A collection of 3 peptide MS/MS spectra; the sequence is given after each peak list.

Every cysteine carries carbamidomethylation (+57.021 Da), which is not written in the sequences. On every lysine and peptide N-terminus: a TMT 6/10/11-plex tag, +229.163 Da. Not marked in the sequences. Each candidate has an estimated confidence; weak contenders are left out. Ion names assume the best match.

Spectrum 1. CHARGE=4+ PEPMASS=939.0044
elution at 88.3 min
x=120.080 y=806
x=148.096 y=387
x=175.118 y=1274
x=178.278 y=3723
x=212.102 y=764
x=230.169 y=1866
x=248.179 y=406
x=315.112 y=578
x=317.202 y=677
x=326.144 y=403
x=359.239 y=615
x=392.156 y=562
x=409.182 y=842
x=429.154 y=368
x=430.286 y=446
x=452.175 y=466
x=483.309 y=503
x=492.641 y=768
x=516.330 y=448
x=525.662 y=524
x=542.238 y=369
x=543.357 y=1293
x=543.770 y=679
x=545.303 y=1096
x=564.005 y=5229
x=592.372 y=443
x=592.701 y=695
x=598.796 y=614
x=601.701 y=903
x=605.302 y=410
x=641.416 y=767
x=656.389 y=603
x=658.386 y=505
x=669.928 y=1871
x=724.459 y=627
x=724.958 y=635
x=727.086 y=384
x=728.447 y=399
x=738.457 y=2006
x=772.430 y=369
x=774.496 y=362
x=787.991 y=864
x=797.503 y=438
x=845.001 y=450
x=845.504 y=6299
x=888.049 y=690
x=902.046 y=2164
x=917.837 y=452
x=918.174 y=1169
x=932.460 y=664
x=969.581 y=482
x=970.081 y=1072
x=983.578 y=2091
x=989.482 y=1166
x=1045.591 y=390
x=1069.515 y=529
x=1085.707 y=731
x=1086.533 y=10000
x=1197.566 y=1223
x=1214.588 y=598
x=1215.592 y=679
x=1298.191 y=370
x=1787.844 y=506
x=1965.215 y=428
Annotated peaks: y(1) = 175.118, y(3) = 359.239, y(5) = 545.303, y(6) = 658.386, y(7) = 772.430, y(8) = 932.460, y(9) = 989.482, y(10) = 1086.533, y(10)(2+) = 543.770, y(11) = 1214.588, y(17) = 1787.844, b(1) = 317.202, b(2) = 430.286, b(5) = 728.447, b(6) = 1085.707, b(6)(2+) = 543.357, b(8)(2+) = 641.416, b(9)(2+) = 669.928, b(10)(2+) = 738.457, b(10)(3+) = 492.641, b(11)(2+) = 787.991, b(11)(3+) = 525.662, b(12)(2+) = 845.504, b(12)(3+) = 564.005, b(13)(2+) = 902.046, b(13)(3+) = 601.701, b(14)(2+) = 983.578, y(10)-NH3 = 1069.515, y(11)-NH3 = 1197.566, y(11)-H2O(2+) = 598.796, internal-PN = 212.102, internal-PGC = 315.112, internal-PNGG = 326.144, internal-GHVD = 409.182, internal-PGCN = 429.154, internal-PGCNI = 542.238, internal-PVGHVD = 605.302, imm F = 120.080, tag ion = 230.169, y(11) 13C = 1215.592
Likeliest peptide: SIGIQKPVGHVDIYPNGGTFQPGCNIGEAIR (prob. 0.99)
Theoretical neutral mass: 3751.9874 Da
Mass error: +0.3 ppm
Cleavages seen: 20 of 30
Measured neutral mass: 3751.988 Da

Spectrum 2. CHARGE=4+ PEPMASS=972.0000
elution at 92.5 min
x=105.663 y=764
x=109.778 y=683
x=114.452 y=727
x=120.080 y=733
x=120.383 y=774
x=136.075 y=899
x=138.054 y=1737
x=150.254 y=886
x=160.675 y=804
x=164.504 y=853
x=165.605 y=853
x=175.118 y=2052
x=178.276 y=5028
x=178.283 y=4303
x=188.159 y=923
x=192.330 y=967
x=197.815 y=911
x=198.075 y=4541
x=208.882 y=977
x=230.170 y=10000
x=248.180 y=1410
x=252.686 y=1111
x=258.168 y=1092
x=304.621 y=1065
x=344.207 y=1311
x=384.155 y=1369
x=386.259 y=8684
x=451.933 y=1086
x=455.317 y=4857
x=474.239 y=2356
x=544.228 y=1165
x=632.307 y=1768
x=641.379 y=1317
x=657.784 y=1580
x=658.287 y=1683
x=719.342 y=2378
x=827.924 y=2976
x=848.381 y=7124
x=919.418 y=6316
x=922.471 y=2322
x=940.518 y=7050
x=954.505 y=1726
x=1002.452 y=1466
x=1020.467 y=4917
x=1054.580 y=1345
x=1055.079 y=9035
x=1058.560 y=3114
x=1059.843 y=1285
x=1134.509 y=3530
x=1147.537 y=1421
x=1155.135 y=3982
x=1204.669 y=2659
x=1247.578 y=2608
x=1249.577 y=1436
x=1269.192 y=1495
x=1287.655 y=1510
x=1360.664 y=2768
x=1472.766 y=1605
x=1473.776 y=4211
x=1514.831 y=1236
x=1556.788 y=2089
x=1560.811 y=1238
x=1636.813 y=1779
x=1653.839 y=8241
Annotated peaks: y(1) = 175.118, y(10) = 1247.578, y(11) = 1360.664, y(13) = 1556.788, y(14) = 1653.839, y(16)(2+) = 1054.580, b(2) = 474.239, b(4) = 632.307, b(5) = 719.342, b(6) = 848.381, b(7) = 919.418, b(8) = 1020.467, b(9) = 1134.509, y(14)-NH3 = 1636.813, b(8)-H2O = 1002.452, imm Y = 136.075, tag ion = 230.170
Likeliest peptide: EDTGSEATNNTEVSLPKPPVIENGYVEHMIR (prob. 0.90)
Theoretical neutral mass: 3883.9668 Da
Mass error: +1.1 ppm
Cleavages seen: 13 of 30
Measured neutral mass: 3883.971 Da

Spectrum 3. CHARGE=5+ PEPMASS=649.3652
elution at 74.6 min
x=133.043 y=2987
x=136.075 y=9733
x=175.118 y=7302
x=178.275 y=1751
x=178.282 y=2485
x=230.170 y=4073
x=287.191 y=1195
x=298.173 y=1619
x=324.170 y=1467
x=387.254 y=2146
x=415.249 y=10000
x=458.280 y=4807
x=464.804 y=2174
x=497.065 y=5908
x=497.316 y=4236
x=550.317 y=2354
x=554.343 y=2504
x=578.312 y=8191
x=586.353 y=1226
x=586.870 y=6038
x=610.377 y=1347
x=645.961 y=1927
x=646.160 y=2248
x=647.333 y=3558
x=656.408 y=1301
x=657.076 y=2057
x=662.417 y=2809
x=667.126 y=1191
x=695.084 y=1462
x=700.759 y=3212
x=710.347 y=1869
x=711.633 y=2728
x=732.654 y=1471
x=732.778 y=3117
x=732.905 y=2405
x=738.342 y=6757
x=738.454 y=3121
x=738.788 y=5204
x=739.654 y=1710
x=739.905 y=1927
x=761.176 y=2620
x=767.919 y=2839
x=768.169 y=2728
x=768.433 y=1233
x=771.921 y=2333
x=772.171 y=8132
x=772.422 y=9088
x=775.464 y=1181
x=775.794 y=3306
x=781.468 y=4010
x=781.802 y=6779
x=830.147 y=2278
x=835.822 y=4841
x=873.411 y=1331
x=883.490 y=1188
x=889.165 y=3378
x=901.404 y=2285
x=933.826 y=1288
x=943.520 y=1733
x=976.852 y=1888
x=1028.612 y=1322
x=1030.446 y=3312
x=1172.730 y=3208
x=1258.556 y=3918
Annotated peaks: y(1) = 175.118, y(8) = 1172.730, y(8)(2+) = 586.870, y(13)(3+) = 662.417, y(14)(3+) = 700.759, y(15)(3+) = 738.454, y(16)(3+) = 781.468, y(17)(3+) = 835.822, y(18)(3+) = 889.165, y(19)(3+) = 943.520, b(1) = 287.191, b(2) = 415.249, b(3) = 578.312, b(4) = 738.342, b(5) = 901.404, b(6) = 1030.446, b(8) = 1258.556, y(9)-NH3(2+) = 656.408, a(2) = 387.254, a(3) = 550.317, a(4) = 710.347, a(5) = 873.411, precursor-NH3(5+) = 645.961, imm C(cam) = 133.043, imm Y = 136.075, tag ion = 230.170, precursor-NH3(5+) 13C = 646.160, y(15)(3+) 13C = 738.788, y(16)(3+) 13C = 781.802
Likeliest peptide: GQYCYELDEKAVRPGYPKLIR (prob. 0.99)
Theoretical neutral mass: 3241.7890 Da
Mass error: +0.2 ppm
Cleavages seen: 10 of 20
Measured neutral mass: 3241.790 Da

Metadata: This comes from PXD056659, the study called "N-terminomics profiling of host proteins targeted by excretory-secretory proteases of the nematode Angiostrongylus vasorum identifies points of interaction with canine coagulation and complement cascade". Organisms in this study: Canis lupus familiaris and Angiostrongylus vasorum. The study asks which canine blood proteins are cleaved by excretory/secretory proteins (ESP, containing proteases) of the nematode Angiostrongylus vasorum. Plasma and serum from 5 healthy dogs were incubated with ESP or PBS. N-terminal peptides were enriched by TAILS with TMT10plex labelling, so each run holds all 10 samples of one material, injected in technical triplicate. Experimental condition: material: serum; health: healthy; tmt channels: Angiostrongylus vasorum ESP-treated and PBS control, 5 dogs each; extract: post-polymer N-terminal peptides (TAILS). Cleaved with trypsin. MS/MS on Orbitrap Fusion Lumos, fragmentation by HCD.